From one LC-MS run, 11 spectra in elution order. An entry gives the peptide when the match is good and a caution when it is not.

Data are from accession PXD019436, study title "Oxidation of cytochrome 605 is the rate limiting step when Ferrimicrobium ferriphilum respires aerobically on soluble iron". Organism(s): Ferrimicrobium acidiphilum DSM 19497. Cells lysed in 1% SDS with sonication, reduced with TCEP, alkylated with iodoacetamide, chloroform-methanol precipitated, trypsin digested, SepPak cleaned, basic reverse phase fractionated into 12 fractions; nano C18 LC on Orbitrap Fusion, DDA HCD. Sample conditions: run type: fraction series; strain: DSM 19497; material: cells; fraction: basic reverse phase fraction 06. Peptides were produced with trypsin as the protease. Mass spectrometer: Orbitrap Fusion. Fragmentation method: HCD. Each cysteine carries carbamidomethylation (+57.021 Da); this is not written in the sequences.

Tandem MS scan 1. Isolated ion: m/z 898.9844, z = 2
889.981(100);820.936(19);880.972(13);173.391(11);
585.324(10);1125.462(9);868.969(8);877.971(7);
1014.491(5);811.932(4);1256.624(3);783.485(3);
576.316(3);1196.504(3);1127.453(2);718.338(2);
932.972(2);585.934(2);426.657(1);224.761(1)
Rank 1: SVQVVDRDDLERPLR
Est. probability: 0.90
Next best: nothing close
Cleavages seen: 4 of 14
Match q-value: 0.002
Protein: Polyketide cyclase / dehydrase and lipid transport (FEAC_02840, A0A0D8FYV1)
Observed mass: 1795.954 Da
Interpreted peaks: y9-H2O 2+ at 576.32, y9 2+ at 585.32, y6 at 783.49, b14 2+ at 811.93, prec-H2O 2+ at 889.98, b9 at 1014.49, b11 at 1256.62

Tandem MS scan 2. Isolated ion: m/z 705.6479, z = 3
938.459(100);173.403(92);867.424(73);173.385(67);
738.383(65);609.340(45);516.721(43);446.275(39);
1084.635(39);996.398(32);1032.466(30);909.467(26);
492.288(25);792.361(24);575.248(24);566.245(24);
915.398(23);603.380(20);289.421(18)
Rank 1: EGM(+15.99)QLHGGMGYAEEYAISR
Est. probability: 0.45
Next best: EGMQLHGGM(+15.99)GYAEEYAISR, 0.40
Protein: Acyl-CoA dehydrogenase (mmgC2, A0A0D8FX33)
Observed mass: 2113.922 Da
Interpreted peaks (first sequence): y4 at 446.28, b5 at 575.25, y5 at 609.34, y6 at 738.38, y7 at 867.42, y8 at 938.46, b10-H2O at 996.40

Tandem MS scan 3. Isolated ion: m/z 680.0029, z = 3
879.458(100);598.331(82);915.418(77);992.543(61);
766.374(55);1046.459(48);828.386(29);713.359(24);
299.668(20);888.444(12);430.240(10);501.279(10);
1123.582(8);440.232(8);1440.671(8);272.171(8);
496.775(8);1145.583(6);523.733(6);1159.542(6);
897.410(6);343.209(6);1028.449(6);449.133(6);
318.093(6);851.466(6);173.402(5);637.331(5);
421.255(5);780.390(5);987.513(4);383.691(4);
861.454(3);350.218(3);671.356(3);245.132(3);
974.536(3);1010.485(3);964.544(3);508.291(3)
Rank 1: IVHASEEILMSDDPASAPR
Est. probability: 0.99
Next best: nothing close
Cleavages seen: 15 of 18
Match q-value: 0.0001
Protein: Phosphate acyltransferase (plsX, A0A0D8FVR4)
Observed mass: 2036.987 Da
Interpreted peaks: LM internal at 245.13, y2 at 272.17, y6 2+ at 299.67, SDD internal at 318.09, y3 at 343.21, b3 at 350.22, b7 2+ at 383.69, b4 at 421.26, y4 at 430.24, b8 2+ at 440.23, MSDD internal at 449.13, b9 2+ at 496.78, y5 at 501.28, b5 at 508.29, y10 2+ at 523.73, y6 at 598.33, b6 at 637.33, y7 at 713.36, b7 at 766.37, y8 at 828.39, a8 at 851.47, b8-H2O at 861.45, b8 at 879.46, y9-H2O at 897.41, y9 at 915.42, a9 at 964.54, b9-H2O at 974.54, b9 at 992.54, y10-H2O at 1028.45, y10 at 1046.46, b10 at 1123.58, y11 at 1159.54, b13 at 1440.67

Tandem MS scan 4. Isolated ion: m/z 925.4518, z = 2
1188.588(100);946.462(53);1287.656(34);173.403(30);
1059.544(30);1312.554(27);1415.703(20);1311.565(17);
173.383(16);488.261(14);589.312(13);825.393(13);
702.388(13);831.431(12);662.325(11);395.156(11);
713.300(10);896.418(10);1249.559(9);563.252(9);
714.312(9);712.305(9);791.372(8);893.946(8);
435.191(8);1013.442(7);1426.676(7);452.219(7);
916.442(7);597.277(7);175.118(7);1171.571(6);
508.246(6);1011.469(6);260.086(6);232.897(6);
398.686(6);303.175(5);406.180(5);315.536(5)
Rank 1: LSSM(+15.99)QVEIDELTNAQR
Est. probability: 0.99
Next best: nothing close
Cleavages seen: 12 of 15
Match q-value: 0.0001
Protein: Adenosylhomocysteinase (ahcY, A0A0D8FXT6)
Observed mass: 1848.889 Da
Interpreted peaks: y1 at 175.12, y2 at 303.18, b4 at 435.19, y4 at 488.26, b5 at 563.25, y5 at 589.31, b6 at 662.33, y6 at 702.39, b7 at 791.37, y14 2+ at 825.39, y7 at 831.43, prec-H2O 2+ at 916.44, y8 at 946.46, y9 at 1059.54, y10-NH3 at 1171.57, y10 at 1188.59, y11 at 1287.66, y12 at 1415.70

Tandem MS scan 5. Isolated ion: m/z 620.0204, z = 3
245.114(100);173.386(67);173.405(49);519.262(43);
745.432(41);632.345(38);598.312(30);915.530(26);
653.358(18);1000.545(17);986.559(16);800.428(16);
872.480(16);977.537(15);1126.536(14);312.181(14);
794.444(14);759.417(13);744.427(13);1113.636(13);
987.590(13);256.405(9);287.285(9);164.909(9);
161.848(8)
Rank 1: SKGISGTIQAGILLPMSGK
Est. probability: 0.90
Next best: nothing close
Cleavages seen: 7 of 18
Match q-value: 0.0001
Protein: Leucine-binding protein domain-containing protein (FEAC_21700, A0A0D8FSZ8)
Observed mass: 1857.039 Da
Interpreted peaks: y5 at 519.26, y6 at 632.35, b8 at 744.43, y7 at 745.43, b9 at 872.48, y9 at 915.53, y10 at 986.56, b11 at 1000.55, b12 at 1113.64

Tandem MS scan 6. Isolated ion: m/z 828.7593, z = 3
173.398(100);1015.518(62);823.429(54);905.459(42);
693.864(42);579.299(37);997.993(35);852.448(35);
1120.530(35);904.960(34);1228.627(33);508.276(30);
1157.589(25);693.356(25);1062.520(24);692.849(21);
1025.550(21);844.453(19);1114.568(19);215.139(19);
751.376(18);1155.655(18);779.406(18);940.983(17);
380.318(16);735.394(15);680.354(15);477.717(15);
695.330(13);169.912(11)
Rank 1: ITADGSSIVGGQAVNVYTATAPYTK
Est. probability: 0.90
Next best: nothing close
Cleavages seen: 9 of 24
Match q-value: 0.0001
Observed mass: 2483.256 Da
Interpreted peaks: b2 at 215.14, y4 at 508.28, y6 at 680.35, b9 at 844.45, y8 at 852.45, y9 at 1015.52, y10 at 1114.57, b13 at 1157.59, y11 at 1228.63

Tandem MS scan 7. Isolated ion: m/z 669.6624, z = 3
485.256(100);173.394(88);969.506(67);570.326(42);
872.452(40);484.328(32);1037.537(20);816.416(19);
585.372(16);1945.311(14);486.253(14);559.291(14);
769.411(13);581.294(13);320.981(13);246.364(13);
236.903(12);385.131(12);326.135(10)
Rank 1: ELLNEYEFPGDDTPIVR
Est. probability: 0.90
Next best: nothing close
Cleavages seen: 4 of 16
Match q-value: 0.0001
Protein: Elongation factor Tu (tuf, A0A0D8FWX0)
Observed mass: 2005.965 Da
Interpreted peaks: y4 at 484.33, y9 2+ at 485.26, b5-H2O at 581.29, y5 at 585.37, y8 at 872.45, y9 at 969.51

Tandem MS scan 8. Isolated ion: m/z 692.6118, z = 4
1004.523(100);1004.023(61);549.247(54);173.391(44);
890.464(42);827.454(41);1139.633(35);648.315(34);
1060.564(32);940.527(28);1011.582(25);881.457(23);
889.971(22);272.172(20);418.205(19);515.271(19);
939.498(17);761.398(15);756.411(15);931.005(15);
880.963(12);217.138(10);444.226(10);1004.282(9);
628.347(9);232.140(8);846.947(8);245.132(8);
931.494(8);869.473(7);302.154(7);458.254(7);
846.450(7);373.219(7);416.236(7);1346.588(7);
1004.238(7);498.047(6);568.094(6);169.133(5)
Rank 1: TTLLHAICGLVRPDSGSVELVMADGR
Est. probability: 0.90
Next best: nothing close
Cleavages seen: 8 of 25
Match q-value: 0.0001
Protein: Sulfate/thiosulfate import ATP-binding protein CysA (cysA1, A0A0D8FWU0)
Observed mass: 2766.418 Da
Interpreted peaks: y2 at 232.14, y4 at 418.21, y5 at 549.25, y6 at 648.32, y7 at 761.40, b16 2+ at 846.45, b16 2+ isotope at 846.95, b17-H2O 2+ at 880.96, b17-NH3 2+ at 881.46, b17 2+ at 889.97, b18 2+ at 939.50, b19 2+ at 1004.02, b19 2+ isotope at 1004.52, b20 2+ at 1060.56
Probably co-isolated: IMGAAIAQLGWPR [z=2] - b2 at 245.13, y2 at 272.17, b3 at 302.15, b5 at 444.23, y3 at 458.25, y4 at 515.27, b7 at 628.35, b8 at 756.41, y7 at 827.45, y9 at 1011.58, y11 at 1139.63

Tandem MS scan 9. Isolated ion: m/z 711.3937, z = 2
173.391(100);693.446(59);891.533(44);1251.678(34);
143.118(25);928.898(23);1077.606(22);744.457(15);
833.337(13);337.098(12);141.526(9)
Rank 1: AVSSWFVNVTAIK
Est. probability: 0.90
Next best: nothing close
Cleavages seen: 4 of 12
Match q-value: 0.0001
Protein: Isoleucine--tRNA ligase (ileS, A0A0D8FWJ5)
Observed mass: 1420.773 Da
Interpreted peaks: a2 at 143.12, y7 at 744.46, y8 at 891.53, y9 at 1077.61, y11 at 1251.68

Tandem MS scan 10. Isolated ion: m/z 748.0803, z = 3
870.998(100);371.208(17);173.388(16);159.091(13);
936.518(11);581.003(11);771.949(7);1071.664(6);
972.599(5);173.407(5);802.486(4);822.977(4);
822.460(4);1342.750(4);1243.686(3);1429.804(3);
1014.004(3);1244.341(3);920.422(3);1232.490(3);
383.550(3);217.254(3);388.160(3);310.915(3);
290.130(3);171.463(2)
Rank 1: LAWMPTLSGDVVAVLATDKVR
Est. probability: 0.90
Next best: nothing close
Cleavages seen: 9 of 20
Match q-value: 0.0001
Protein: Carbon monoxide dehydrogenase large chain (cutL2, A0A0D8FV27)
Observed mass: 2241.219 Da
Interpreted peaks: imm W at 159.09, b3 at 371.21, y15 2+ at 771.95, y7 at 802.49, y16 2+ at 822.46, y17 2+ at 871.00, y18 2+ at 936.52, y9 at 972.60, y10 at 1071.66, y13 at 1342.75, y14 at 1429.80

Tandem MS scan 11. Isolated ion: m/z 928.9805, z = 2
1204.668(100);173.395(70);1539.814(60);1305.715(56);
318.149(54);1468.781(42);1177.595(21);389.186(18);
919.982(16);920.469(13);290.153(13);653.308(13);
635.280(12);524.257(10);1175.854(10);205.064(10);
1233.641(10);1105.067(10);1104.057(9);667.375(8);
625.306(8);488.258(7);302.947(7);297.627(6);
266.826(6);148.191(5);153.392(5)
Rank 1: M(+15.99)GIAYTPIEIVDFMLK
Est. probability: 0.90
Next best: nothing close
Cleavages seen: 5 of 15
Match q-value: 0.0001
Observed mass: 1855.946 Da
Interpreted peaks: b2 at 205.06, a3 at 290.15, b3 at 318.15, b4 at 389.19, prec-H2O 2+ at 919.98, prec-NH3 2+ at 920.47, y10 at 1204.67, y11 at 1305.72, y12 at 1468.78, y13 at 1539.81